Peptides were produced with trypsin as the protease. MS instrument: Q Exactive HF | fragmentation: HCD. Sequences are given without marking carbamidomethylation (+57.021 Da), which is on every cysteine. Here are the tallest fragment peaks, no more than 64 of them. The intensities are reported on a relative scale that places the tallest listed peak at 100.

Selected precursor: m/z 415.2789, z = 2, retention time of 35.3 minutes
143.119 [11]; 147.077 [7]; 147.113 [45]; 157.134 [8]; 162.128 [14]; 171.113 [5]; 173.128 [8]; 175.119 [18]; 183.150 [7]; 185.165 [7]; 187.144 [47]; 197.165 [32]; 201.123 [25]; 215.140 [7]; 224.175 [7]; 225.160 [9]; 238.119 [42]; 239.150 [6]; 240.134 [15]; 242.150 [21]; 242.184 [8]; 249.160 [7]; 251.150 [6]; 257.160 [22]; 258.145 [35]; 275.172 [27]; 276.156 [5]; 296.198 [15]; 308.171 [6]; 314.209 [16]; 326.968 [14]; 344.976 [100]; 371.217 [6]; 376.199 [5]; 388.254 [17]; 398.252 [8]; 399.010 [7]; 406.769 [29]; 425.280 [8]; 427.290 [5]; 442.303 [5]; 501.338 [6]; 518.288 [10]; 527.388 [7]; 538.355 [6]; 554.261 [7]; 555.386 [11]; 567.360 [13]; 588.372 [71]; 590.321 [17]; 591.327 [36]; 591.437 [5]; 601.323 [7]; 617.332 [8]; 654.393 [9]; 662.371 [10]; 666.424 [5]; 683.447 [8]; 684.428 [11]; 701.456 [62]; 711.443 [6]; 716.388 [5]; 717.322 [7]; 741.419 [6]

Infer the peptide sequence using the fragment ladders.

Precursor m/z 415.2789, charge 2+, neutral mass 828.543 Da.

Start at 19.018 (water plus a proton) and follow the y series from the C-terminus:
y1 147.113: +128.095 = K
y2 275.172: +128.059 = Q
y3 388.254: +113.082 = L/I
y4 501.338: +113.084 = L/I
y5 588.372: +87.034 = S
y6 701.456: +113.084 = L/I
Step from the final y ion to the whole peptide (MH+): 128.09 = K

b series, N-terminal residue first, counted from a proton (1.007):
b2 242.184: +241.177 = a gap (could be K + L/I, in either order)
b4 442.303: +200.119 = a gap (could be L/I + S, or T + V, in either order)
b5 555.386: +113.083 = L/I
b6 683.447: +128.061 = Q
Spacing between the final b ion and MH+ minus water: 128.09 = K

KLSLLQK is the matched peptide, and its calculated mass is 828.543 Da. The ladders do not distinguish L from I.

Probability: 99%
Marked peaks: {"y1": 147.113, "b2-18": 224.175, "b2-17": 225.160, "b2": 242.184, "y2-18": 257.160, "y2-17": 258.145, "y2": 275.172, "internal LSL-18": 296.198, "internal LSL": 314.209, "y3": 388.254, "prec-17^2": 406.769, "b4-17": 425.280, "internal LSLL": 427.290, "b4": 442.303, "y4": 501.338, "a5": 527.388, "b5-17": 538.355, "b5": 555.386, "y5": 588.372, "b6-17": 666.424, "b6": 683.447, "y6-17": 684.428, "y6": 701.456}